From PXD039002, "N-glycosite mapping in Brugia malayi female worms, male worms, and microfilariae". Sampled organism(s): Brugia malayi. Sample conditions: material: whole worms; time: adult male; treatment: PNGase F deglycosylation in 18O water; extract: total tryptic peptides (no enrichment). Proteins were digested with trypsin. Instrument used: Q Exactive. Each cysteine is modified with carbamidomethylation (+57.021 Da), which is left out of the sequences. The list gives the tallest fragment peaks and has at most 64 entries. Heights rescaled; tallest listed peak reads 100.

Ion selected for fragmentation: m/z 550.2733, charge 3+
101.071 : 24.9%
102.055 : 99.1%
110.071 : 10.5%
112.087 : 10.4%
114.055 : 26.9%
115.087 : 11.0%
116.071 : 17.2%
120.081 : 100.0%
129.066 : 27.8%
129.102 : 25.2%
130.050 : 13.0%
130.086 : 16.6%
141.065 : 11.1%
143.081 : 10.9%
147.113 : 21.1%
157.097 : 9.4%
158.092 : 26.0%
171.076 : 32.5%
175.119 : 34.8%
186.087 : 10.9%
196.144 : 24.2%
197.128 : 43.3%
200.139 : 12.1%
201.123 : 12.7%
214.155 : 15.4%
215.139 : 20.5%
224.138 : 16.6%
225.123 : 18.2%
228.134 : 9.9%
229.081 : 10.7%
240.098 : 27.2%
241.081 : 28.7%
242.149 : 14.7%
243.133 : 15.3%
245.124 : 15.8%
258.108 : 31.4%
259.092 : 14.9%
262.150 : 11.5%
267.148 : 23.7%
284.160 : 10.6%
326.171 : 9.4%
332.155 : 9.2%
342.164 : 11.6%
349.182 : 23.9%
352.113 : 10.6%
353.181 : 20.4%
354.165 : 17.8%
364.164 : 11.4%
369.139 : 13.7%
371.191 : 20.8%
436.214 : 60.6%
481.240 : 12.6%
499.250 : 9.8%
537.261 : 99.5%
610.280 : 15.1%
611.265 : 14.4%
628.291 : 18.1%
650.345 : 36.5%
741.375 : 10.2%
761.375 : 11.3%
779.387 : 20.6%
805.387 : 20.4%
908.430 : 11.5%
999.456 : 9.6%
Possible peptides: {"QLEQELEELTSSSR": 0.99}
Mods: none | Formula: C67H113N19O29 | Theoretical neutral mass: 1647.7952 Da | Error: +1.8 ppm | Matched intensity: 63% | Order not fixed by the main ion series: Q1-L2
Peaks accounted for:
101.071 : 24.9% <a1>
102.055 : 99.1% <imm(E)>
110.071 : 10.5% <n/a>
112.087 : 10.4% <imm(R-NH3)>
114.055 : 26.9% <n/a>
115.087 : 11.0% <n/a>
116.071 : 17.2% <n/a>
120.081 : 100.0% <n/a>
129.066 : 27.8% <n/a>
129.102 : 25.2% <n/a>
130.050 : 13.0% <n/a>
130.086 : 16.6% <n/a>
141.065 : 11.1% <n/a>
143.081 : 10.9% <n/a>
147.113 : 21.1% <n/a>
157.097 : 9.4% <n/a>
158.092 : 26.0% <y1-NH3>
171.076 : 32.5% <n/a>
175.119 : 34.8% <y1>
186.087 : 10.9% <n/a>
196.144 : 24.2% <n/a>
197.128 : 43.3% <int LT-H2O>
200.139 : 12.1% <n/a>
201.123 : 12.7% <n/a>
214.155 : 15.4% <a2>
215.139 : 20.5% <int LT>
224.138 : 16.6% <b2-H2O>
225.123 : 18.2% <b2-NH3>
228.134 : 9.9% <n/a>
229.081 : 10.7% <n/a>
240.098 : 27.2% <int EQ-H2O>
241.081 : 28.7% <int EE-H2O>
242.149 : 14.7% <b2>
243.133 : 15.3% <int LE>
245.124 : 15.8% <y2-NH3>
258.108 : 31.4% <int EQ>
259.092 : 14.9% <int EE>
262.150 : 11.5% <y2>
267.148 : 23.7% <n/a>
284.160 : 10.6% <n/a>
326.171 : 9.4% <n/a>
332.155 : 9.2% <y3-NH3>
342.164 : 11.6% <n/a>
349.182 : 23.9% <y3>
352.113 : 10.6% <n/a>
353.181 : 20.4% <b3-H2O>
354.165 : 17.8% <b3-NH3>
364.164 : 11.4% <n/a>
369.139 : 13.7% <n/a>
371.191 : 20.8% <b3>
436.214 : 60.6% <y4>
481.240 : 12.6% <b4-H2O>
499.250 : 9.8% <b4>
537.261 : 99.5% <y5>
610.280 : 15.1% <b5-H2O>
611.265 : 14.4% <b5-NH3>
628.291 : 18.1% <b5>
650.345 : 36.5% <y6>
741.375 : 10.2% <b6>
761.375 : 11.3% <y7-H2O>
779.387 : 20.6% <y7>
805.387 : 20.4% <n/a>
908.430 : 11.5% <y8>
999.456 : 9.6% <b8>